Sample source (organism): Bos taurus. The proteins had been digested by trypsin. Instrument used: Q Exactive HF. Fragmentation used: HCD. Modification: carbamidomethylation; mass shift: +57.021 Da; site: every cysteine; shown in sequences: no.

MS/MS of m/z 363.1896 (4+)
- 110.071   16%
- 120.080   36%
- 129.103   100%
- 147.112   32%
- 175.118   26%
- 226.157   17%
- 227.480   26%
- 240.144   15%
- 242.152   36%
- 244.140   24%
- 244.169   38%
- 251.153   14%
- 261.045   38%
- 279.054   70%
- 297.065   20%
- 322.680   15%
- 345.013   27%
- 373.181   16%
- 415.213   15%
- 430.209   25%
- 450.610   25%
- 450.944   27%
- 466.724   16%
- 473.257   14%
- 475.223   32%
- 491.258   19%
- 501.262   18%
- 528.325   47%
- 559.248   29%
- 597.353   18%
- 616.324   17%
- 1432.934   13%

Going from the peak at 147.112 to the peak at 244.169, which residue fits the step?
A residue mass of 97.053, that of proline (P), matches the observed gap of 97.057.

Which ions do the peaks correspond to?
147.11 is y1 | 244.17 is y2 | 251.15 is y4++ | 616.32 is y5 | 244.14 is b2 | 373.18 is b3 | 430.21 is b4 | 559.25 is b5 | 475.22 is b8++ | 129.10 is y1-H2O | 242.15 is y4-H2O++ | 501.26 is KDEK internal | 120.08 is F immonium

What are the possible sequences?
RSEGEFKDEKPK
How sure: 99%

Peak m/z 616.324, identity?
Ion y5 is the peak at m/z 616.324: the last 5 residues (DEKPK), charge 1+.

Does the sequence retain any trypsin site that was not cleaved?
Yes; the enzyme missed 2, after R1 and K7.